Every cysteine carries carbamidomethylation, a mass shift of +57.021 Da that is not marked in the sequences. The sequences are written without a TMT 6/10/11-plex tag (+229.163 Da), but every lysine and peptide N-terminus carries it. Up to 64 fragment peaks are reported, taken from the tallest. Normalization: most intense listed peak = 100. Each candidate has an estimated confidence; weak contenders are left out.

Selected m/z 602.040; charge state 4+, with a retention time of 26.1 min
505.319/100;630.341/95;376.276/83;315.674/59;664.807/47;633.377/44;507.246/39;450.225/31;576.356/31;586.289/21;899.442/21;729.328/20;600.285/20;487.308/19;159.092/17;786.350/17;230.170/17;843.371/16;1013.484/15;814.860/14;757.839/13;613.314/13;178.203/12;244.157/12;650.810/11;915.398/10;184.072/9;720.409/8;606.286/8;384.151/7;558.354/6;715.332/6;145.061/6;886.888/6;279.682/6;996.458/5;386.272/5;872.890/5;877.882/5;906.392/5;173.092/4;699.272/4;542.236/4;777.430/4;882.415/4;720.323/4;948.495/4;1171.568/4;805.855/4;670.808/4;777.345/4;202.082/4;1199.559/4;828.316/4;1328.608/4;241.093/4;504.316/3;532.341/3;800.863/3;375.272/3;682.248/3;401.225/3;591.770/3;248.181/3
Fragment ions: {"376.276": "y1 +K", "505.319": "y2 +E", "576.356": "y3 +A", "633.377": "y4 +G", "720.409": "y5 +S", "777.430": "y6 +G", "948.495": "y9 +GGG", "386.272": "b1 +R", "630.341": "b3 +ED", "315.674": "b3++", "899.442": "b6 +PGD", "450.225": "b6++", "1013.484": "b7 +N", "507.246": "b7++", "1199.559": "b8 +W", "600.285": "b8++", "1328.608": "b9 +E", "664.807": "b9++", "729.328": "b10++ +E", "757.839": "b11++ +G", "786.350": "b12++ +G", "814.860": "b13++ +G", "843.371": "b14++ +G", "886.888": "b15++ +S", "915.398": "b16++ +G", "487.308": "y2-H2O", "244.157": "y2-H2O++", "613.314": "b3-NH3", "882.415": "b6-NH3", "996.458": "b7-NH3", "591.770": "b8-NH3++", "720.323": "b10-H2O++", "777.345": "b12-H2O++", "805.855": "b13-H2O++", "877.882": "b15-H2O++", "906.392": "b16-H2O++", "1171.568": "a8", "145.061": "internal GS", "184.072": "internal GGS-H2O", "202.082": "internal GGS", "384.151": "internal PGDN", "699.272": "internal PGDNWE", "159.092": "W immonium", "230.170": "cleaved tag"}
What it could be:
1. REDPGDNWEEGGGGSGAEK	secure
Modifications: only the fixed ones
Molecular formula: C94[13C]8H155N27[15N]2O38
Theoretical neutral mass: 2404.1297 Da
Cleavages seen: 15 of 18
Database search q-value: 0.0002
From protein: Protein CDV3 (Cdv3, Q4VAA2)
Protein positions: 141-159
Protein's organism: Mus musculus

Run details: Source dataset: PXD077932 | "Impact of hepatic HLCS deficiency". The sample comes from Mus musculus. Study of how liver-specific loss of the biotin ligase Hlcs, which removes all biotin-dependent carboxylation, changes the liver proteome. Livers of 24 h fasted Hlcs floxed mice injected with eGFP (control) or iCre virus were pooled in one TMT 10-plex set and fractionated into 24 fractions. Conditions of this sample: run type: fraction series; material: liver; genotype: Hlcs floxed; time: 24 h fasted; tmt mix: eGFP-injected control and iCre-injected Hlcs liver knockout; fraction: 2. The proteins underwent trypsin digestion. The mass spectrometer used was Orbitrap Fusion Lumos, with HCD as the fragmentation method.